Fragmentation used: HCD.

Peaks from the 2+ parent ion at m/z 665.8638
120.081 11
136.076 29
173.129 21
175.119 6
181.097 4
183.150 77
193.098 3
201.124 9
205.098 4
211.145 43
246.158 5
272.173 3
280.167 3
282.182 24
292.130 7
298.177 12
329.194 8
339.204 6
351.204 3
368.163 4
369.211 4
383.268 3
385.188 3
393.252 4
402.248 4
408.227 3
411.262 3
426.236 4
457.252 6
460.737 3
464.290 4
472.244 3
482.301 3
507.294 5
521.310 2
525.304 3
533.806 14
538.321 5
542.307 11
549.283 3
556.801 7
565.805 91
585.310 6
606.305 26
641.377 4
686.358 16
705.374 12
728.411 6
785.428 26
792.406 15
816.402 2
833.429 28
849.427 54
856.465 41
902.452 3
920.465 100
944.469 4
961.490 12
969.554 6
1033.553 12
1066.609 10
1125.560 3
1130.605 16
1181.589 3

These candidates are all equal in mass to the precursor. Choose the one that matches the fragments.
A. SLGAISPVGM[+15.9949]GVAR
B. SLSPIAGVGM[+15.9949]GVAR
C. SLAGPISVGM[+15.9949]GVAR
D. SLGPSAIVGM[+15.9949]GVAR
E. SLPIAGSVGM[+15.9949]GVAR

Option E: SLPIAGSVGM[+15.9949]GVAR. The number of matched b and y ions is 9 for A, 10 for B, 11 for C, 9 for D and 17 for E.

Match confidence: very high
Labelled peaks: 173.13 (a2), 175.12 (y1), 183.15 (internal-LP-CO), 201.12 (b2), 211.15 (internal-LP), 246.16 (y2), 280.17 (b3-H2O), 282.18 (internal-PIA), 298.18 (b3), 339.20 (internal-PIAG), 383.27 (a4), 393.25 (b4-H2O), 402.25 (y4), 411.26 (b4), 426.24 (internal-PIAGS), 460.74 (y10^2), 464.29 (b5-H2O), 482.30 (b5), 521.31 (b6-H2O), 525.30 (internal-PIAGSV), 533.81 (y12-CH4SO^2), 542.31 (y6-CH4SO), 549.28 (y5), 556.80 (y12-H2O^2), 565.81 (y12^2), 606.31 (y6), 641.38 (y7-CH4SO), 705.37 (y7), 728.41 (y8-CH4SO), 785.43 (y9-CH4SO), 792.41 (y8), 849.43 (y9), 856.47 (y10-CH4SO), 902.45 (y10-H2O), 920.47 (y10), 969.55 (y11-CH4SO), 1033.55 (y11), 1066.61 (y12-CH4SO), 1130.61 (y12)